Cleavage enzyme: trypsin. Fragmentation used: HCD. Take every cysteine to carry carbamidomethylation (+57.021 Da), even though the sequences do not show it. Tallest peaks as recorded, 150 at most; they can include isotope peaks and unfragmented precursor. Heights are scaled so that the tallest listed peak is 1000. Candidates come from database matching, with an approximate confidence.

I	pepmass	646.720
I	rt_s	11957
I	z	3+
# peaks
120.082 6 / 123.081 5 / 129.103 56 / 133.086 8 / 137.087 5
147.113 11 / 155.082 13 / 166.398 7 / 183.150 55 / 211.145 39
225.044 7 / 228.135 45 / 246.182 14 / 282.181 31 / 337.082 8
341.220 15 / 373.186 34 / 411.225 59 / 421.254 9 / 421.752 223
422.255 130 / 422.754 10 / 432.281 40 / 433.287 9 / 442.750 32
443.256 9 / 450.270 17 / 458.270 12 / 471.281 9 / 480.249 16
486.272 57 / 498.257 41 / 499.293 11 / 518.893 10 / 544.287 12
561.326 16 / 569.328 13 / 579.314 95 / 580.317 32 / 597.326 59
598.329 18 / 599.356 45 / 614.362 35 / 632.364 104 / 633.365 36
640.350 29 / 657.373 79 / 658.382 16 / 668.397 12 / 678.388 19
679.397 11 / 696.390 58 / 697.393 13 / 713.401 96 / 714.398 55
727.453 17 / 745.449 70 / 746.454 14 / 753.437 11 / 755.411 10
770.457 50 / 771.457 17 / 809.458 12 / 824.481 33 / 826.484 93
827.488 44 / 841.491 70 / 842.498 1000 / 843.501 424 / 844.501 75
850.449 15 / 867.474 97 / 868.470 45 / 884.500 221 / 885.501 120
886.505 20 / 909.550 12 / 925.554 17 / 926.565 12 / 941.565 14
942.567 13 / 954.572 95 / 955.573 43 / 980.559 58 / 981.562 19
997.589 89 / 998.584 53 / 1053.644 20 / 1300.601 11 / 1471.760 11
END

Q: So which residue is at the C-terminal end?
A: Residue: lysine (K).

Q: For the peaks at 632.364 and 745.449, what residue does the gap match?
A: The peaks are 113.085 apart, matching leucine or isoleucine (L/I) with residue mass 113.084.

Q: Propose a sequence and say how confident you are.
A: [Carbamyl]-KPFGAILNLVPLAESVVK
Match confidence: 0.99

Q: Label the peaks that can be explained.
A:
120.082: Imm-F
129.103: y1-H2O
147.113: y1
183.150: int. PL-CO
211.145: int. PL
228.135: int. LN
246.182: y2
282.181: int. PLA
341.220: int. ILN
373.186: int. PFGA
411.225: int. PLAE
421.752: y8^2
422.255: y8^2+i
422.754: y8^2+2i
432.281: y4
433.287: y4+i
442.750: b8^2
443.256: b8^2+i
471.281: y9^2
486.272: int. PFGAI
498.257: int. PLAES
499.293: b9^2
544.287: b5
561.326: y5
597.326: int. PLAESV
598.329: int. PLAESV+i
599.356: int. PFGAIL
632.364: y6
633.365: y6+i
640.350: b6-NH3
657.373: b6
658.382: b6+i
745.449: y7
746.454: y7+i
753.437: b7-NH3
770.457: b7
771.457: b7+i
824.481: y8-H2O
826.484: y16-H2O^2
842.498: y8
843.501: y8+i
844.501: y8+2i
867.474: b8-NH3
884.500: b8
885.501: b8+i
886.505: b8+2i
941.565: y9
942.567: y9+i
980.559: b9-NH3
981.562: b9-NH3+i
997.589: b9
998.584: b9+i

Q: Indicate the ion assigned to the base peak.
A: The peak at m/z 842.498 is assigned to y8, which represents the last 8 residues (PLAESVVK), charge 1+.

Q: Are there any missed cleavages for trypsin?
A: None were missed.